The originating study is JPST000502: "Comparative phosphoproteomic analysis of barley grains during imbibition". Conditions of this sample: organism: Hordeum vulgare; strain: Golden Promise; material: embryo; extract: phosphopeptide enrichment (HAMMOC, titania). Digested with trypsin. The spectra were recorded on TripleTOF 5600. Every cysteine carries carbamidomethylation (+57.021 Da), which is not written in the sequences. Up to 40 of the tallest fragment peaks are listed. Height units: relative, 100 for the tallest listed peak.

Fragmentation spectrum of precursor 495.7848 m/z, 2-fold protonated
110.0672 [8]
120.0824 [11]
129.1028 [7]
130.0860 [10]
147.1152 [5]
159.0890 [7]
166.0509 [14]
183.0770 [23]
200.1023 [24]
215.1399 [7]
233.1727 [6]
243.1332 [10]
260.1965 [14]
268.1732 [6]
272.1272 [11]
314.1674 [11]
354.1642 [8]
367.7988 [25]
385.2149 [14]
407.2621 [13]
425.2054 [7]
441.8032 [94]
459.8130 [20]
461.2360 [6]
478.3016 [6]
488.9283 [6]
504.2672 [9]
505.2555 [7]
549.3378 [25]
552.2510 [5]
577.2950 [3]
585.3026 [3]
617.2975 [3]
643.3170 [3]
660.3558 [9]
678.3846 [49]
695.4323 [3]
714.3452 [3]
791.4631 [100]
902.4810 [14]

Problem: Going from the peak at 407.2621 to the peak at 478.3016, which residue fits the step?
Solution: The residue matching the gap of 71.0395 is alanine (A), residue mass 71.0371.

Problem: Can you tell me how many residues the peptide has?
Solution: 9 residues.

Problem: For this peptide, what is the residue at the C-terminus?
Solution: K (lysine).

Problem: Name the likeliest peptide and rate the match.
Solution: AQLEAAFLK
Probability: 99%
Next best: none found

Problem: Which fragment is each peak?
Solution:
* 120.0824 = imm. F
* 129.1028 = y_1-H2O
* 130.0860 = y_1-NH3
* 183.0770 = b_2-NH3
* 200.1023 = b_2
* 215.1399 = int. LE-CO
* 243.1332 = int. LE
* 260.1965 = y_2
* 407.2621 = y_3
* 425.2054 = b_4-NH3
* 478.3016 = y_4
* 549.3378 = y_5
* 678.3846 = y_6
* 714.3452 = b_7-NH3
* 791.4631 = y_7

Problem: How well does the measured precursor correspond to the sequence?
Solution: Theory gives m/z 495.7846; the error is then +0.5 ppm.

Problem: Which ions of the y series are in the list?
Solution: y2, y3, y4, y5, y6 and y7.

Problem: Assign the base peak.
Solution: For m/z 791.4631, the assignment is y_7: the last 7 residues (LEAAFLK), charge 1+.